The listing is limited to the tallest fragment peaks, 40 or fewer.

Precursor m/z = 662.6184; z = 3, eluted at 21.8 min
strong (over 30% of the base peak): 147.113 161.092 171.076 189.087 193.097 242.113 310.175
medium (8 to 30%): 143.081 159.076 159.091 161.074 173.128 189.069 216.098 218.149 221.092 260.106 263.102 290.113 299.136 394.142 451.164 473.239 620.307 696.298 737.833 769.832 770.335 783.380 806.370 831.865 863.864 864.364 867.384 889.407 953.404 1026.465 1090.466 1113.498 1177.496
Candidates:
1) TSAGMFDVSHM[Oxidation]GEFYYK (99%)
Elemental formula: C89H124N20O28S2 | Theoretical neutral mass: 1984.8335 Da | Precursor error: -0.1 ppm | Backbone bonds with an ion: 12 of 16 | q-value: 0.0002 | Taxon: Coprothermobacter proteolyticus | Precursor neutral mass: 1984.833 Da | Order not shown by the fragments: T1-S2, G4-M5, D7-V8, G12-E13
Assignments:
161.09: a2
171.08: b2-H2O
310.18: y2
189.09: b2
147.11: y1
242.11: b3-H2O
1113.50: y9-CH4SO
806.37: y6
770.34: y12²⁺+i
889.41: y7-CH4SO
473.24: y3
1177.50: y9
216.10: internal SAG
769.83: y12²⁺
737.83: y12-CH4SO²⁺
864.36: y14²⁺+i
1026.47: y8-CH4SO
953.40: y7
263.10: internal FD
620.31: y4
831.87: y14-CH4SO²⁺
159.08: internal SA
863.86: y14²⁺
260.11: internal AGM
451.16: internal GMFD
299.14: b4-H2O
189.07: internal GM
394.14: internal MFD
696.30: y11²⁺
1090.47: y8
161.07: internal GM-CO

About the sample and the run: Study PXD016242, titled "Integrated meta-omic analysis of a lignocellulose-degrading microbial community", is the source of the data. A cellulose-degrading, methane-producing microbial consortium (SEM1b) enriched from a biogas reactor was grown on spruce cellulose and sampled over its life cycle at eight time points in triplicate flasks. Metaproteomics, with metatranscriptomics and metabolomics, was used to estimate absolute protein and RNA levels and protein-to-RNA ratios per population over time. Sample conditions: organism: SEM1b microbial consortium (Ruminiclostridium thermocellum, Coprothermobacter proteolyticus, Methanothermobacter thermautotrophicus and others); material: cells from culture; medium: spruce cellulose medium; time: 18 h. The digestion used trypsin. Which instrument and fragmentation? Q Exactive and HCD.